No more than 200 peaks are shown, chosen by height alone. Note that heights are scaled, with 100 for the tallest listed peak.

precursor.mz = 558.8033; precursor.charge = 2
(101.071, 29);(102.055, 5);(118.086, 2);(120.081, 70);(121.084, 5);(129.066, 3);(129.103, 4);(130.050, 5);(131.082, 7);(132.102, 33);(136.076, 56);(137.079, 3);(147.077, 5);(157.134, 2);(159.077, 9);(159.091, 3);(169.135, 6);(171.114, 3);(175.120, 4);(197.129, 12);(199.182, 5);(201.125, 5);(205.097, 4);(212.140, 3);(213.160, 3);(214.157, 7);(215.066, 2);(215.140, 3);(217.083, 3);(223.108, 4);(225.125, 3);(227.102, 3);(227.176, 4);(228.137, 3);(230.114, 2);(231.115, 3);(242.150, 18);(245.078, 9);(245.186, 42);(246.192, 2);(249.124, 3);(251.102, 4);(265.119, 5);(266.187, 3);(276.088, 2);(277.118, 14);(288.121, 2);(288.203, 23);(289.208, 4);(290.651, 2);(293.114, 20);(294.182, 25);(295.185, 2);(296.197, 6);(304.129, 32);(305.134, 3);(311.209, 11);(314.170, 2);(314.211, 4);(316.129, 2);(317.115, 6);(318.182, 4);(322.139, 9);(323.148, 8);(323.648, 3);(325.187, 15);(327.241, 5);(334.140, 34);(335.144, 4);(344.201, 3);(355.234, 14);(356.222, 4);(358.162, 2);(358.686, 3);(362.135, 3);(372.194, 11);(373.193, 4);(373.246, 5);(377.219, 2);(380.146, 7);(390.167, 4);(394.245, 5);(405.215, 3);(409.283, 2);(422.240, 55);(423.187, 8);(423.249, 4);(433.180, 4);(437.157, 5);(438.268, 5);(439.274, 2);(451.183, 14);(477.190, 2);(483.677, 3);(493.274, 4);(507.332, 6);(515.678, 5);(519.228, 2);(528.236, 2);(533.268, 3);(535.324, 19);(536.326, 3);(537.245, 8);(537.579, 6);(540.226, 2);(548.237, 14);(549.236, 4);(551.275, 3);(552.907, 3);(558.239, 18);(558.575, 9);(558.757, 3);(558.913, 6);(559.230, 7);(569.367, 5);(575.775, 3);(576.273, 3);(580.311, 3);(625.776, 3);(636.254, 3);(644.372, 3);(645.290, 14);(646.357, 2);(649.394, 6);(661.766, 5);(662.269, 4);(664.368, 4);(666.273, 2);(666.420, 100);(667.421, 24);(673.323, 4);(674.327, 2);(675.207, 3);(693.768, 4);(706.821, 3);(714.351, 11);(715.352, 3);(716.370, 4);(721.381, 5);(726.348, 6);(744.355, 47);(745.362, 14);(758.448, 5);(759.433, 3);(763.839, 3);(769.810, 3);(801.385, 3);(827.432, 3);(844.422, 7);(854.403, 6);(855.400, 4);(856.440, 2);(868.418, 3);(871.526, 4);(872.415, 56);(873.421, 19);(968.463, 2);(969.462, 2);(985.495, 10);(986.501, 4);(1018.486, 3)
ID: ASYEPPVQLL [99%]
Molecular formula: C52H81N11O16 | Precursor error: +5.2 ppm | Share of listed intensity explained: 61% | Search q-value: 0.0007 | Protein match: NADH-quinone oxidoreductase subunit C (SAMN02745219_02981, A0A1M6KVJ9) | Location: 2-11 | Peptide ends: one end was not made by the enzyme
Annotation: 101.071 -> imm(Q), 102.055 -> imm(E), 131.082 -> a2, 132.102 -> y1, 136.076 -> imm(Y), 137.079 -> imm(Y) isotope, 159.077 -> b2, 169.135 -> PV-CO internal, 197.129 -> PV internal, 214.157 -> QL-CO internal, 223.108 -> SY-CO internal, 227.102 -> EP internal, 227.176 -> y2-H2O, 228.137 -> VQ internal, 242.150 -> QL internal, 245.186 -> y2, 246.192 -> y2 isotope, 251.102 -> SY internal, 265.119 -> YE-CO internal, 293.114 -> YE internal, 294.182 -> PPV internal, 295.185 -> PPV internal isotope, 304.129 -> b3-H2O, 305.134 -> b3-H2O isotope, 322.139 -> b3, 325.187 -> PVQ internal, 355.234 -> y3-H2O, 356.222 -> y3-NH3, 362.135 -> SYE-H2O internal, 373.246 -> y3, 380.146 -> SYE internal, 390.167 -> YEP internal, 422.240 -> PPVQ internal, 423.187 -> a4, 438.268 -> PVQL internal, 439.274 -> PVQL internal isotope, 451.183 -> b4, 535.324 -> PPVQL internal, 536.326 -> PPVQL internal isotope, 548.237 -> b5, 549.236 -> b5 isotope, 569.367 -> y5, 645.290 -> b6, 649.394 -> y6-NH3, 666.420 -> y6, 667.421 -> y6 isotope, 726.348 -> b7-H2O, 744.355 -> b7, 745.362 -> b7 isotope, 844.422 -> a8, 854.403 -> b8-H2O, 855.400 -> b8-H2O isotope, 872.415 -> b8, 873.421 -> b8 isotope, 968.463 -> b9-NH3, 969.462 -> b9-NH3 isotope, 985.495 -> b9, 986.501 -> b9 isotope

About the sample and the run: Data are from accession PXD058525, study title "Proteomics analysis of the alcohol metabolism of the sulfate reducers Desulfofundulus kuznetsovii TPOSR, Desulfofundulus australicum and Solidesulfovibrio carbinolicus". Experimental condition: organism: Desulfofundulus kuznetsovii; strain: TPOSR; material: cells; genotype: wild type; treatment: electron donor: butanol; dose: 5 mM; medium: sulfate basal medium with cobalt and vitamin B12; time: mid-exponential phase; setting: 55 °C. Digest: trypsin. The spectra come from Orbitrap Exploris 480, and fragmentation was by HCD.